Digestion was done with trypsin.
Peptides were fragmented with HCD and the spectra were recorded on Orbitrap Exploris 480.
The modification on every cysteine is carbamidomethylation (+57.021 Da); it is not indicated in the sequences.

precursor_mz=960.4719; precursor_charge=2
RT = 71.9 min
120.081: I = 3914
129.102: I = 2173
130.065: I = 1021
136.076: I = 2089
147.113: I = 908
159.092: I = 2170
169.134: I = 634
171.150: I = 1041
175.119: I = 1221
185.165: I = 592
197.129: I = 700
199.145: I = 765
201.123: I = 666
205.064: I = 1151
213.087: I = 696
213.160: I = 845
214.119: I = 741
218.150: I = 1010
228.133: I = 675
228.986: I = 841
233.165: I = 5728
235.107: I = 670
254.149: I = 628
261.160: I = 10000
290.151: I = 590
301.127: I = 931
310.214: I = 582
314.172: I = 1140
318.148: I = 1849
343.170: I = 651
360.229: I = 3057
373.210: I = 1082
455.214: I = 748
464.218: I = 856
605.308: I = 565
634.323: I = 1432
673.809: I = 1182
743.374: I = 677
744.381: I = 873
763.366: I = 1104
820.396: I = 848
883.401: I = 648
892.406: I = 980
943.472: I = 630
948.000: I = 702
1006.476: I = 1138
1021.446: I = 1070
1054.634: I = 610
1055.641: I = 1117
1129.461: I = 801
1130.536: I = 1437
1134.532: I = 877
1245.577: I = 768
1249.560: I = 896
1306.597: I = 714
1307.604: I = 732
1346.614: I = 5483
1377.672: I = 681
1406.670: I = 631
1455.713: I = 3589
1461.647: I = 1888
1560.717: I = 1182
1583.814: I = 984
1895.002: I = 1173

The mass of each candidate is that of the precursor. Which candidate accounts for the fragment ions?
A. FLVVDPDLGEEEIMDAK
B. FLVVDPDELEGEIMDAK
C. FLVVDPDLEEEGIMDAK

C, that is, FLVVDPDLEEEGIMDAK. Totals of matched b and y ions: 12 for A, 13 for B and 15 for C.

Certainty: 99%
Fragment annotation:
m/z 120.081: imm(F)
m/z 129.102: y1-18
m/z 147.113: y1
m/z 171.150: int(VV-28)
m/z 185.165: int(LV-28)
m/z 199.145: int(VV)
m/z 201.123: y2-17
m/z 213.087: int(DP)
m/z 213.160: int(LV)
m/z 218.150: y2
m/z 233.165: a2
m/z 261.160: b2
m/z 314.172: int(VVD)
m/z 360.229: b3
m/z 455.214: int(PDLE)
m/z 464.218: y4
m/z 634.323: y6
m/z 673.809: y12^2+
m/z 763.366: y7
m/z 892.406: y8
m/z 1021.446: y9
m/z 1134.532: y10
m/z 1249.560: y11
m/z 1346.614: y12
m/z 1461.647: y13
m/z 1560.717: y14